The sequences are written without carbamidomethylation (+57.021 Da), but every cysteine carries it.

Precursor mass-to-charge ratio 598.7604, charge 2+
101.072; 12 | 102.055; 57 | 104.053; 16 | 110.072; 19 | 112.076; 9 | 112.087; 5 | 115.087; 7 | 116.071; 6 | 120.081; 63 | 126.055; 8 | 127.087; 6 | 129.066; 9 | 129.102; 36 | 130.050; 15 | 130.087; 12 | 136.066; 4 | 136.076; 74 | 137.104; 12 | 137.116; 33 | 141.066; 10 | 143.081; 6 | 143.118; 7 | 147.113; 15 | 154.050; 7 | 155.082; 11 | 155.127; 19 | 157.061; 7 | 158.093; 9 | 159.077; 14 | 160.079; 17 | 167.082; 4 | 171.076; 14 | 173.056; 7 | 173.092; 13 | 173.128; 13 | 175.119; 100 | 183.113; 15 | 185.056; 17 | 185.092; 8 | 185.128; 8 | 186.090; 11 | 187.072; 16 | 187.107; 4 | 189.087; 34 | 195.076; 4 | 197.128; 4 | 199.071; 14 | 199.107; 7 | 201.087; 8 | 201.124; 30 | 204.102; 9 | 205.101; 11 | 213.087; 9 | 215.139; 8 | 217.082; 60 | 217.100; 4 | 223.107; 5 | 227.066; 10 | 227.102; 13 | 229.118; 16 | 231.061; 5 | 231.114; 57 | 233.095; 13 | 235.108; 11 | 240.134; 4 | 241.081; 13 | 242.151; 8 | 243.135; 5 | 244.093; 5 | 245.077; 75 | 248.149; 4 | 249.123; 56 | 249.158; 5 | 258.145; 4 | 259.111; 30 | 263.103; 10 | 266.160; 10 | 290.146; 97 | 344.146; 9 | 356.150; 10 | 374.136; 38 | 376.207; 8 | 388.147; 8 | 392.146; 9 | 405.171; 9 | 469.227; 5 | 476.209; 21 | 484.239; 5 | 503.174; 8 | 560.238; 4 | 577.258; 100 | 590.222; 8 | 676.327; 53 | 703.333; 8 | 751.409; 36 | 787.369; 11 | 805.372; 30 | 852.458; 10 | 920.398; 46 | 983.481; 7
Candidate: EFDEVTADDR
Certainty: 0.99
Also possible: none found
Mods: none
Monoisotopic mass: 1195.4993 Da
Mass error: +5.8 ppm
Share of listed intensity explained: 57%
Bond coverage: 8 of 9
Protein's organism: Homo sapiens
Order taken from the database: E1-F2
Assigned peaks:
a1 102.055
imm(R-NH3) 112.087
imm(F) 120.081
internal-TA-H2O 155.082
y1-NH3 158.093
internal-AD-CO 159.077
internal-TA 173.092
internal-VT-CO 173.128
y1 175.119
internal-VT-H2O 183.113
internal-AD 187.072
internal-VT 201.124
internal-DE-CO 217.082
internal-DE-H2O 227.066
internal-EV 229.118
internal-DD 231.061
internal-FD-CO 235.108
internal-DE 245.077
a2 249.123
b2-H2O 259.111
internal-FD 263.103
y2 290.146
internal-DEV 344.146
b3-H2O 374.136
y3-NH3 388.147
b3 392.146
y3 405.171
y4 476.209
b4-H2O 503.174
y5-NH3 560.238
y5 577.258
y6 676.327
y7 805.372
y8 920.398

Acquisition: The specimen is from Homo sapiens. The sample: material: breast tumour tissue (FFPE) spiked with super-SILAC mix. Fragmentation technique: HCD.